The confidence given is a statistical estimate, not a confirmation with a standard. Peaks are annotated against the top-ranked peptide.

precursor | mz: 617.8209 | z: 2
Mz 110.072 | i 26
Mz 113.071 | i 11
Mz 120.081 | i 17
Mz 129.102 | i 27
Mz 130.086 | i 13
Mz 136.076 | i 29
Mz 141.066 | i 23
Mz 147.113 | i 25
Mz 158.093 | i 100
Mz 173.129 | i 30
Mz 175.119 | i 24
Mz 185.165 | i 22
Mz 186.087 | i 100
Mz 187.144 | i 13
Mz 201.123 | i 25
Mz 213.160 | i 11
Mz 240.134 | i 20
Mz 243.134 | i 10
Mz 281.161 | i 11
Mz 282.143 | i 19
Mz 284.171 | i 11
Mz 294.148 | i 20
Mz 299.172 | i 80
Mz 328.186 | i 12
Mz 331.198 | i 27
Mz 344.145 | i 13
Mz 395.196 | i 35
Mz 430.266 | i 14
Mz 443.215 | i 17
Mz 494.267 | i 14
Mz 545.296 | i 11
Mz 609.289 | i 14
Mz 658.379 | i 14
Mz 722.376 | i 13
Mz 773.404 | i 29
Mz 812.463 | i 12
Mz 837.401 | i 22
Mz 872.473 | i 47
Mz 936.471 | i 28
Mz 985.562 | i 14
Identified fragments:
| m/z | ion |
|---|---|
| 147.113 | y1 +K |
| 294.148 | y2 +M(ox) |
| 395.196 | y3 +T |
| 494.267 | y4 +V |
| 609.289 | y5 +D |
| 722.376 | y6 +I |
| 837.401 | y7 +D |
| 936.471 | y8 +V |
| 186.087 | b2 +NA |
| 299.172 | b3 +I |
| 129.102 | y1-H2O |
| 130.086 | y1-NH3 |
| 331.198 | y3-CH4SO |
| 430.266 | y4-CH4SO |
| 545.296 | y5-CH4SO |
| 658.379 | y6-CH4SO |
| 773.404 | y7-CH4SO |
| 872.473 | y8-CH4SO |
| 985.562 | y9-CH4SO |
| 281.161 | b3-H2O |
| 282.143 | b3-NH3 |
| 158.093 | a2 |
| 173.129 | int. VT-CO |
| 185.165 | int. IV-CO |
| 201.123 | int. VT |
| 213.160 | int. IV |
| 328.186 | int. IVD |
| 344.145 | int. DID |
| 443.215 | int. VDID |
Likeliest peptide: NAIVDIDVTM(ox)K, probability 99%
Mods: oxidation on M10 | Explained intensity: 80% | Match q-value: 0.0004 | Stretches of unproven order: N1-A2

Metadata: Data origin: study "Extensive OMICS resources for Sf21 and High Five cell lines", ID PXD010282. Species in the dataset: Spodoptera frugiperda and Trichoplusia ni. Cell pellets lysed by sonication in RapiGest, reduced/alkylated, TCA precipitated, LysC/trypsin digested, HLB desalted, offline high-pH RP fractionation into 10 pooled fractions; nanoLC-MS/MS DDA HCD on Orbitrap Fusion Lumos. Experimental condition: strain: Sf21; material: cells; extract: tryptic peptides, high pH reversed-phase prefractionated; method: MaxQuant Andromeda peak list, HCD FTMS. The proteins had been digested by trypsin. Processing: isotope clusters collapsed and converted to charge 1; other peaks left as measured.